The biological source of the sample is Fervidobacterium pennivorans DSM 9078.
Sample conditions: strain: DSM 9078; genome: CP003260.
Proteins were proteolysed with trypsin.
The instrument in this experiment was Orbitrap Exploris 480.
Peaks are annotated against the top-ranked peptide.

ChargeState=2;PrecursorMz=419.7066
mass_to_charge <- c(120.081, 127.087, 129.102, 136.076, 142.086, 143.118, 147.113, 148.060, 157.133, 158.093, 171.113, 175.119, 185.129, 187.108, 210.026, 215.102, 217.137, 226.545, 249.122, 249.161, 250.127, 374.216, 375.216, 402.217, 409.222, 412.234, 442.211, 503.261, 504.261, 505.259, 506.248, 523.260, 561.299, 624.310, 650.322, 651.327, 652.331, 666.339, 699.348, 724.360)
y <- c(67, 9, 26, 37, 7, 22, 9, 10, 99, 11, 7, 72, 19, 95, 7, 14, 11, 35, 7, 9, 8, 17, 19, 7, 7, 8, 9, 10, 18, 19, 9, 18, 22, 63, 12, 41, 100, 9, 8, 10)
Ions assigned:
187.108,a2
175.119,y1
120.081,F immonium
624.310,y5
523.260,y4
215.102,b2
158.093,y1-NH3
409.222,y3
Top hit: DVTNSFR
Confidence in the match: strong
Lower-ranked matches: none found
Modifications: none
Chemical formula: C35H55N11O13
Precursor error: +0.7 ppm
Intensity explained: 35%
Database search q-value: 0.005
Protein match: CRISPR-associated protein, Csx2 family (Ferpe_1541, H9UDL5)
Residues: 107-113
Species: Fervidobacterium pennivorans